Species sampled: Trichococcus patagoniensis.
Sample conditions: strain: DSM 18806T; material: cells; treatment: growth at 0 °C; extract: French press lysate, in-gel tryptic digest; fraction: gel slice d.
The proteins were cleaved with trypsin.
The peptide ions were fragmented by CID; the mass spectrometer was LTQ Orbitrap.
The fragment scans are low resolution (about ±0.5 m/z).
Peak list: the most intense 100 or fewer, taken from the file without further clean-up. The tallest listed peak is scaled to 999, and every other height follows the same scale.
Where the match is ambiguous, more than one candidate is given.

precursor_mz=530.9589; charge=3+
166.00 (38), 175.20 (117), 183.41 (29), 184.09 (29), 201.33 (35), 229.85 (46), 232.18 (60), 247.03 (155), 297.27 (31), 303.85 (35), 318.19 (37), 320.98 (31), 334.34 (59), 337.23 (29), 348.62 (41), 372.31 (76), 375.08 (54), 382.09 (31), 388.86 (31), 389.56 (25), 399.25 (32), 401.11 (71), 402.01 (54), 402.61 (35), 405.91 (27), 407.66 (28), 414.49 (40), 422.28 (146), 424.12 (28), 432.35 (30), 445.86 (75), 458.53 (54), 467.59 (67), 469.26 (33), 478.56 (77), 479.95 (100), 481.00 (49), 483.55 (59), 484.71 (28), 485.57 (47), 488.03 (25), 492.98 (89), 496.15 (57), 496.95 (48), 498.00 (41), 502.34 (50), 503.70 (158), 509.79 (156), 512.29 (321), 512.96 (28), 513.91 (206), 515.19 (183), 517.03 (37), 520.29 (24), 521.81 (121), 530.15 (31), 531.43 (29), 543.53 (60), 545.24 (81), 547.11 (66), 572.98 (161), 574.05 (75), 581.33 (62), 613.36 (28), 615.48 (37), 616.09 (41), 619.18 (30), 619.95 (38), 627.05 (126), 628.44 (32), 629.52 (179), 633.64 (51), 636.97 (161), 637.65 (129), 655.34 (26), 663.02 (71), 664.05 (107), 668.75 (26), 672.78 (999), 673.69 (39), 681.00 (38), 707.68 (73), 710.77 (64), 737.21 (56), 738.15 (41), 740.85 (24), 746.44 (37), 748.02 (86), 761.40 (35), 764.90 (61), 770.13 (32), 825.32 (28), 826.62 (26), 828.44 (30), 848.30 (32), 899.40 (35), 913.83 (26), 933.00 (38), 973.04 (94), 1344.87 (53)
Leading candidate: VM(ox)SIADDGKIGLSIR [0.98]
PTMs: oxidation on M2; Calculated mass: 1589.8447 Da; Matched intensity: 33%; Bond coverage: 9 of 14; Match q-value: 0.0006; Organism: Trichococcus patagoniensis; Residues the ladder does not order: A5-D6, G8-I10, G11-L12, S13-I14
Fragment ions: 175.20 [y1+], 247.03 [b2+], 375.08 [y3+], 422.28 [y8++], 479.95 [y9++], 515.19 [b10-NH3++ or b10-H2O++], 545.24 [y5+], 572.98 [y11++], 629.52 [y12++], 664.05 [y13-H2O++], 672.78 [y13++], 746.44 [y14++], 748.02 [b7+]